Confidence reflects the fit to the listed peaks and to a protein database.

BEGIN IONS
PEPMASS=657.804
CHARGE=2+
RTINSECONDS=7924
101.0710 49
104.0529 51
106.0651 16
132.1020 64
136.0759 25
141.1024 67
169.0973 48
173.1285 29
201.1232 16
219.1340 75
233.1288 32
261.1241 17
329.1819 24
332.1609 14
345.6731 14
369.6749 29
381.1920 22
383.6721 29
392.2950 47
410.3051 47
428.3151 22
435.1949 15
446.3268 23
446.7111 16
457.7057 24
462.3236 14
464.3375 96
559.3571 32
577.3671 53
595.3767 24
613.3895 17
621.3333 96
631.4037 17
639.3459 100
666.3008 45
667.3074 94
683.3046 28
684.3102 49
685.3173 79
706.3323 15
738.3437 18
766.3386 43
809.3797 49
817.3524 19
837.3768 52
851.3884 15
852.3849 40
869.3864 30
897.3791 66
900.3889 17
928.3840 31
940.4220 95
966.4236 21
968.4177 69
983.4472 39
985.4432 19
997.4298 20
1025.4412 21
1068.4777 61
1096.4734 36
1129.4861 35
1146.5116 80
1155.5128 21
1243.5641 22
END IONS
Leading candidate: APYMRSMMQSL, confident
Elemental formula: C55H91N15O16S3
Monoisotopic mass: 1313.5930 Da
Intensity explained: 42%
Bond coverage: 8 of 10
Measured neutral mass: 1313.593 Da
Residues whose order the peaks leave open: M4-S6
Interpreted peaks:
ion	m/z
imm. Q	101.07
imm. M	104.05
y1	132.10
imm. Y	136.08
a2	141.10
b2	169.10
y2-H2O	201.12
y2	219.13
y3-H2O	329.18
b3	332.16
b6	706.33
int PYMRSM	766.34
a7	809.38
b7	837.38
a8	940.42
y8-NH3	966.42
b8	968.42
y8	983.45
a9	1068.48
b9	1096.47
y9-NH3	1129.49
y9	1146.51
y10	1243.56

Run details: Sample species: Homo sapiens. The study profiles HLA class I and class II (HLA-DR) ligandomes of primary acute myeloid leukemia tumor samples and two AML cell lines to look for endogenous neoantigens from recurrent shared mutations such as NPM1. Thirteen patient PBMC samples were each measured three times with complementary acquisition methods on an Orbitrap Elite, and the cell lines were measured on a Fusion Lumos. Recorded for this sample: material: peripheral blood mononuclear cells; clinical group: acute myeloid leukemia; extract: HLA-bound peptides (immunoprecipitation). Digestion enzyme: none used. Fragmented by HCD.